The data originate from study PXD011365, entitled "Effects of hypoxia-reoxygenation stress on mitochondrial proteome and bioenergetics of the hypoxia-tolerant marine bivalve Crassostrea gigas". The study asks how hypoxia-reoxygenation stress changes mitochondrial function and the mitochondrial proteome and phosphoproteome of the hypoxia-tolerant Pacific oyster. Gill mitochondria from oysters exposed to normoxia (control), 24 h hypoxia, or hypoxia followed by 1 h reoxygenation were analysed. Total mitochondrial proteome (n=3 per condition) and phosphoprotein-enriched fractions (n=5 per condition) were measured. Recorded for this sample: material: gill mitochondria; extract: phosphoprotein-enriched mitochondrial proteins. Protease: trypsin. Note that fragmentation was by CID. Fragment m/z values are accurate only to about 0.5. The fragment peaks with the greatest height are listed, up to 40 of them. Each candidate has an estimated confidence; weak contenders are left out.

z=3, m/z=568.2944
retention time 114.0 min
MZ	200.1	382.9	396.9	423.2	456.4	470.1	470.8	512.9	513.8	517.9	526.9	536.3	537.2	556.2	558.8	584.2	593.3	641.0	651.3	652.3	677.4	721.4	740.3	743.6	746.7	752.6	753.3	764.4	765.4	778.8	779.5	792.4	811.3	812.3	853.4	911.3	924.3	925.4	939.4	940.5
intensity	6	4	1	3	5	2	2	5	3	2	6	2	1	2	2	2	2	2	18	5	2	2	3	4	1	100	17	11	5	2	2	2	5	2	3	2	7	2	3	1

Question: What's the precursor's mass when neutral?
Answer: With 1.00728 as the proton mass, (m/z − 1.00728) × 3 = 1701.861 Da.

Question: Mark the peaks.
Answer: y3 +FEK = 423.2, y4 +I = 536.3, y5 +D = 651.3, y6 +I = 764.4, y6(2+) = 382.9, y7(2+) +F = 456.4, y13(2+) = 752.6, b2 +AK = 200.1, b7 = 677.4, b8 +D = 792.4, b9 +F = 939.4, b10(2+) +I = 526.9, b10-18(2+) = 517.9, y5 13C = 652.3, y6 13C = 765.4, b9 13C = 940.5

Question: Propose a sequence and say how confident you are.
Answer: AKPPPADDFIDIFEK
ID confidence: 99%

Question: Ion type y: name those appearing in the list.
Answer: y3, y4, y5, y6, y7 and y13.

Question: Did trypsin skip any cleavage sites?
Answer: No missed sites.